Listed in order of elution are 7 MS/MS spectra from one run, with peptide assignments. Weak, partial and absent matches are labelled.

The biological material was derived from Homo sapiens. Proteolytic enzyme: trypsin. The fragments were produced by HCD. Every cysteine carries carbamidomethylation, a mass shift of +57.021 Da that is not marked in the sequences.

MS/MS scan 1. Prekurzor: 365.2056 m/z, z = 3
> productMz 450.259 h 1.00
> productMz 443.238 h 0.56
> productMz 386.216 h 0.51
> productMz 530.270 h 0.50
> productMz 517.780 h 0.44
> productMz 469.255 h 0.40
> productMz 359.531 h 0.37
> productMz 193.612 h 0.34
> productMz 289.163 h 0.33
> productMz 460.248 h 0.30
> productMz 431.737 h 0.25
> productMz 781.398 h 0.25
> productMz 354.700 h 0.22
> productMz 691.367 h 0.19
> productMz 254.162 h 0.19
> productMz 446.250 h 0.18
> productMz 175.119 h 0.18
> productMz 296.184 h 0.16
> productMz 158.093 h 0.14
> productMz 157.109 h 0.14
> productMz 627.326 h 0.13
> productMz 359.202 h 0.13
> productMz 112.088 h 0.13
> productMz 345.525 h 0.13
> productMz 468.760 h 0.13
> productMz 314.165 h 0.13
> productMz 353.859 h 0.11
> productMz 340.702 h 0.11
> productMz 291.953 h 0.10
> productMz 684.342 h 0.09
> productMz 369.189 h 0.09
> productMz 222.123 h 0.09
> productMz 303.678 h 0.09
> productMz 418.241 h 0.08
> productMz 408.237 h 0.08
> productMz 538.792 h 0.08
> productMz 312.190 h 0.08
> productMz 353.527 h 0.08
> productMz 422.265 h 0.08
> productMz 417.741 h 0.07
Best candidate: RRPGPSGPGGR, probability 0.99
Peak annotations: 112.088 -> immonium R-NH3; 157.109 -> b2 2+; 158.093 -> y1-NH3; 175.119 -> y1; 193.612 -> y4 2+; 222.123 -> y5 2+; 254.162 -> internal-RP; 289.163 -> y3; 296.184 -> b2-NH3; 314.165 -> y7 2+; 354.700 -> b7 2+; 359.202 -> parent-H2O 3+; 359.531 -> parent-NH3 3+; 369.189 -> y4-NH3; 386.216 -> y4; 408.237 -> internal-RPGP; 431.737 -> b9 2+; 443.238 -> y5; 450.259 -> b4-NH3; 460.248 -> b10 2+; 469.255 -> y10 2+; 530.270 -> y6; 627.326 -> y7; 684.342 -> y8; 691.367 -> b7-NH3; 781.398 -> y9

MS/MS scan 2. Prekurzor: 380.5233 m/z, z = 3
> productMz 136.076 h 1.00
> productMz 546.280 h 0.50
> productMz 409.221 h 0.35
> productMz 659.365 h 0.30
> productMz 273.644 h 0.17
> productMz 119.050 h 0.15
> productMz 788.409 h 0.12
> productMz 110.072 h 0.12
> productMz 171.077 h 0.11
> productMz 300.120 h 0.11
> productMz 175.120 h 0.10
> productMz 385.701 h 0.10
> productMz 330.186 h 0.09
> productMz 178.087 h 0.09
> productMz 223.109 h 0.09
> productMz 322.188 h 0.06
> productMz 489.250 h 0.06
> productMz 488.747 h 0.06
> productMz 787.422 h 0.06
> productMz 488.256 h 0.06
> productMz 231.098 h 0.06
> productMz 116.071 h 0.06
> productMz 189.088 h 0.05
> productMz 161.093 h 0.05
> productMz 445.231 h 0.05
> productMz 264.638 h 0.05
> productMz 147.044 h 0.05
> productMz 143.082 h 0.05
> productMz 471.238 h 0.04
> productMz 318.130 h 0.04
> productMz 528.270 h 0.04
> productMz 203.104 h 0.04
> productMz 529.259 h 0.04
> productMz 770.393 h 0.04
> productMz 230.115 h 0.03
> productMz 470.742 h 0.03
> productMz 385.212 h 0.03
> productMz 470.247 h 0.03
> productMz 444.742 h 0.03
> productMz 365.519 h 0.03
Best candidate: YSTQ[+0.9840]IHSFR, probability 0.99
Peak annotations: 110.072 -> immonium H; 136.076 -> immonium Y; 161.093 -> internal-ST-CO; 171.077 -> internal-ST-H2O; 175.120 -> y1; 189.088 -> internal-ST; 203.104 -> internal-TQ[+0.9840]-CO; 223.109 -> a2; 231.098 -> internal-TQ[+0.9840]; 264.638 -> y4-H2O 2+; 273.644 -> y4 2+; 300.120 -> internal-STQ[+0.9840]-H2O; 318.130 -> internal-STQ[+0.9840]; 322.188 -> y2; 330.186 -> y5 2+; 385.701 -> y6-H2O 2+; 409.221 -> y3; 445.231 -> y7 2+; 488.747 -> y8 2+; 489.250 -> y8 2+ isotope; 528.270 -> y4-H2O; 529.259 -> y4-NH3; 546.280 -> y4; 659.365 -> y5; 770.393 -> y6-H2O; 788.409 -> y6

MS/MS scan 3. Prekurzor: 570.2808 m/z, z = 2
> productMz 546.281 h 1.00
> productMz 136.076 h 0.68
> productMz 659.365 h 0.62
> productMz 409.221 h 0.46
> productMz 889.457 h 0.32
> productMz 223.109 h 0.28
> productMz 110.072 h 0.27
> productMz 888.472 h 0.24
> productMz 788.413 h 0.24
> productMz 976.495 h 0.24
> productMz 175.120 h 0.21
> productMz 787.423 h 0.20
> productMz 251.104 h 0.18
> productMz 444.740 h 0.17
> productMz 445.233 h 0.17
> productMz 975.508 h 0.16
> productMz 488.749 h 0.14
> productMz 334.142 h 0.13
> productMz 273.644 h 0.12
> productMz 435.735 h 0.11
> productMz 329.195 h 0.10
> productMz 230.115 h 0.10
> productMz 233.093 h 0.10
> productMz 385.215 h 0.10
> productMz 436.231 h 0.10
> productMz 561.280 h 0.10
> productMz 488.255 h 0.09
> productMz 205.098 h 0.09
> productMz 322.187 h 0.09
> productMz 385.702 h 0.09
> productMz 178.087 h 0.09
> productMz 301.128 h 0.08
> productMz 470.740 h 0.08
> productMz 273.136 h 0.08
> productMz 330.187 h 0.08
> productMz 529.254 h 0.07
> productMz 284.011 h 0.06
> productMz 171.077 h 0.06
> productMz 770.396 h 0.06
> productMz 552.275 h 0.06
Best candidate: YSTQ[+0.9840]IHSFR, probability 0.95
Peak annotations: 110.072 -> immonium H; 136.076 -> immonium Y; 175.120 -> y1; 223.109 -> a2; 233.093 -> b2-H2O; 251.104 -> b2; 273.644 -> y4 2+; 322.187 -> y2; 330.187 -> y5 2+; 334.142 -> b3-H2O; 385.702 -> y6-H2O 2+; 409.221 -> y3; 436.231 -> y7-H2O 2+; 445.233 -> y7 2+; 488.749 -> y8 2+; 529.254 -> y4-NH3; 546.281 -> y4; 561.280 -> parent-H2O 2+; 659.365 -> y5; 770.396 -> y6-H2O; 788.413 -> y6; 889.457 -> y7; 976.495 -> y8

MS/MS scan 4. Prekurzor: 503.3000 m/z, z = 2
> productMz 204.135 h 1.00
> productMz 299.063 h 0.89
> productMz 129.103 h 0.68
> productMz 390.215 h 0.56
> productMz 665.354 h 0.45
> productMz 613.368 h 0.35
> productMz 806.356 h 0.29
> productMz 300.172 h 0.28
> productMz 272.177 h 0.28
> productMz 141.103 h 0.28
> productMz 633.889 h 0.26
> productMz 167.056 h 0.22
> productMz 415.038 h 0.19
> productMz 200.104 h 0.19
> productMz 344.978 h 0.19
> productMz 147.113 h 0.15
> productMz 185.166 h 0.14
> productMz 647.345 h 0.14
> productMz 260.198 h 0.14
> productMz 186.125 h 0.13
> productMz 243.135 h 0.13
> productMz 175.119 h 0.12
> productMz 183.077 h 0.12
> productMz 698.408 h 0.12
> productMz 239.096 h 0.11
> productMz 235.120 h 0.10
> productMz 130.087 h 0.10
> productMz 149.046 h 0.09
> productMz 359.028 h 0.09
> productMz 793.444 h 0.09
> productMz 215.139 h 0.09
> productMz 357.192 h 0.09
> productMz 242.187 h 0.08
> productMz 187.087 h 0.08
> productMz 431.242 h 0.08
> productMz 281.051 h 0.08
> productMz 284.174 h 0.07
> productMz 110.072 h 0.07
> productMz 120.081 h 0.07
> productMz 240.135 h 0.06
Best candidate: [+42.0106]-GIKKFWGK, probability 0.90
Peak annotations: 120.081 -> immonium F; 129.103 -> y1-H2O; 130.087 -> y1-NH3; 147.113 -> y1; 186.125 -> y2-H2O; 204.135 -> y2; 390.215 -> y3

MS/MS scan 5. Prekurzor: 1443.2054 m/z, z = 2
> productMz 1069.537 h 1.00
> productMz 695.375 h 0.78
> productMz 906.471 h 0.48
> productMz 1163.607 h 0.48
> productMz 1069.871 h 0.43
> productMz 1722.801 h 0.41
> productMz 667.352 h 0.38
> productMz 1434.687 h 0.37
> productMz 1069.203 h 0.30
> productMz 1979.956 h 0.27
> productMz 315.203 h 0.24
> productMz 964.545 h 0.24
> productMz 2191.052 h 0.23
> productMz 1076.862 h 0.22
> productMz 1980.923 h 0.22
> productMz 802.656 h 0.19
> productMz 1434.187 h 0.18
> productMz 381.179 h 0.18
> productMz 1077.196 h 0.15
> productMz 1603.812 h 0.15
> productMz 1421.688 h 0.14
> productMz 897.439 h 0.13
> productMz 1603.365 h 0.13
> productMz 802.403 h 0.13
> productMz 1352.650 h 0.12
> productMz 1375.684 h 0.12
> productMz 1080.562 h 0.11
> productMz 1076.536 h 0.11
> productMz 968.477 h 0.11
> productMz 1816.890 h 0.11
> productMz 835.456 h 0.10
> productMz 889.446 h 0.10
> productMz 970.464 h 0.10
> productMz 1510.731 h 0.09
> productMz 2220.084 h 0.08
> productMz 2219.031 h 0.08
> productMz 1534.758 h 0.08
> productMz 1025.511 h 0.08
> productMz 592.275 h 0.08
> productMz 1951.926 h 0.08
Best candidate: RAPVQDTEATPGEGTPDGSLPNPGPEPAK, probability 0.90
Peak annotations: 315.203 -> y3; 381.179 -> internal-PGPE; 592.275 -> internal-PNPGPE; 667.352 -> b6; 695.375 -> y7; 889.446 -> y9-NH3; 897.439 -> b8; 906.471 -> y9; 968.477 -> b9; 1069.537 -> b10; 1163.607 -> y12; 1352.650 -> b13; 1375.684 -> y14; 1434.187 -> parent-H2O 2+; 1434.687 -> parent-NH3 2+; 1510.731 -> b15; 1722.801 -> b17; 1816.890 -> y19; 1979.956 -> b20; 2191.052 -> b22; 2219.031 -> y23

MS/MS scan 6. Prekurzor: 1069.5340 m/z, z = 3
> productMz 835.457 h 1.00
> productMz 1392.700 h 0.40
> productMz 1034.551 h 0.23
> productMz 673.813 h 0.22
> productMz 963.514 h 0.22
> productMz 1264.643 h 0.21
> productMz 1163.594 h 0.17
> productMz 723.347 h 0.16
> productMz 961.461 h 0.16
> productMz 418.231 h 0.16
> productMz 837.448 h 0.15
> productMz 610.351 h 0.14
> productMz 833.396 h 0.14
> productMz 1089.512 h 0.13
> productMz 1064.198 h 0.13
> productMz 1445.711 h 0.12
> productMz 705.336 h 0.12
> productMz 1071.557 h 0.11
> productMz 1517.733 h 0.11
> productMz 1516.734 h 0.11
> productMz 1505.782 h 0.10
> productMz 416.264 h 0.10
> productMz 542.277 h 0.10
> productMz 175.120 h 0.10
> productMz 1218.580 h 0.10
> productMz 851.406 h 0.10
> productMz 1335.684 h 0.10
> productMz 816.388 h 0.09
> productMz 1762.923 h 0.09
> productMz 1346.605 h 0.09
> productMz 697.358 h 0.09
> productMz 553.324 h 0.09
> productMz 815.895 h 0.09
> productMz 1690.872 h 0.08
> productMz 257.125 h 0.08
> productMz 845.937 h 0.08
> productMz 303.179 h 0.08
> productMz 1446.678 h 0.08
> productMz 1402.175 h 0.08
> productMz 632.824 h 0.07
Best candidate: LYQHYQQQQQ[+0.9840]VAGGALGATEAQPQGHLQR, probability 0.50; alternatively LYQHYQQQQ[+0.9840]QVAGGALGATEAQPQGHLQR, probability 0.40; alternatively LYQHYQQQ[+0.9840]QQVAGGALGATEAQPQGHLQR, probability 0.05
Peak annotations for the leading candidate: 175.120 -> y1; 257.125 -> internal-QQ; 303.179 -> y2; 416.264 -> y3; 418.231 -> y7 2+; 542.277 -> b4; 553.324 -> y4; 610.351 -> y5; 632.824 -> y11 2+; 673.813 -> b10 2+; 705.336 -> b5; 723.347 -> b11 2+; 815.895 -> b14 2+; 833.396 -> b6; 835.457 -> y7; 845.937 -> y17 2+; 851.406 -> b15 2+; 961.461 -> b7; 963.514 -> y8; 1034.551 -> y9; 1089.512 -> b8; 1163.594 -> y10; 1264.643 -> y11; 1335.684 -> y12; 1346.605 -> b10; 1392.700 -> y13; 1505.782 -> y14; 1516.734 -> b12; 1517.733 -> b12 isotope; 1690.872 -> y17

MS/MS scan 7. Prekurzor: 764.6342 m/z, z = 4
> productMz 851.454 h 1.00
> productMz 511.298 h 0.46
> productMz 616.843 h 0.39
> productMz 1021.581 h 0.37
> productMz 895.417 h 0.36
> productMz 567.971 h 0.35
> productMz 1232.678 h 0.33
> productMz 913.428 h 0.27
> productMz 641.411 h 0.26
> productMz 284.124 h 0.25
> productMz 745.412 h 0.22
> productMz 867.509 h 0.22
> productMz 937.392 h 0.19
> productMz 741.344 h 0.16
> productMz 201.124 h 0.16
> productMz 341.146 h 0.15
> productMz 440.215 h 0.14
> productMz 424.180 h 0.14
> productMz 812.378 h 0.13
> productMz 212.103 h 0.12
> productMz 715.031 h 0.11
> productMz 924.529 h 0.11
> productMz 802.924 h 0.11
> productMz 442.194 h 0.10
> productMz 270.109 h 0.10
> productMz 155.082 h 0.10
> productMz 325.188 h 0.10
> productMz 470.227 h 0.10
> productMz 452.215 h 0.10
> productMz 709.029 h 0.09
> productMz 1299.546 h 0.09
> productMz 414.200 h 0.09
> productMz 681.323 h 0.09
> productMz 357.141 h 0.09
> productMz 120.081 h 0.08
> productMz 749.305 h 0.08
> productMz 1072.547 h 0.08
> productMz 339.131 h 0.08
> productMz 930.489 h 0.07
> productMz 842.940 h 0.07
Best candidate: APVQDTEATPGEGTPDGSLPNPGPEPAKGLR, probability 0.90
Peak annotations: 155.082 -> internal-PG; 201.124 -> internal-SL; 212.103 -> internal-PN; 270.109 -> internal-PDG; 284.124 -> internal-PGE; 325.188 -> internal-PVQ; 341.146 -> internal-PGEG; 357.141 -> internal-PDGS; 440.215 -> internal-PVQD; 442.194 -> internal-PGEGT; 470.227 -> internal-PDGSL; 511.298 -> y10 2+; 567.971 -> y17 3+; 616.843 -> y12 2+; 641.411 -> y6; 715.031 -> y22 3+; 741.344 -> b7; 745.412 -> y15 2+; 802.924 -> y16 2+; 812.378 -> b8; 842.940 -> y17-NH3 2+; 851.454 -> y17 2+; 867.509 -> y8; 895.417 -> b9-H2O; 913.428 -> b9; 924.529 -> y9; 930.489 -> y19 2+; 1021.581 -> y10; 1232.678 -> y12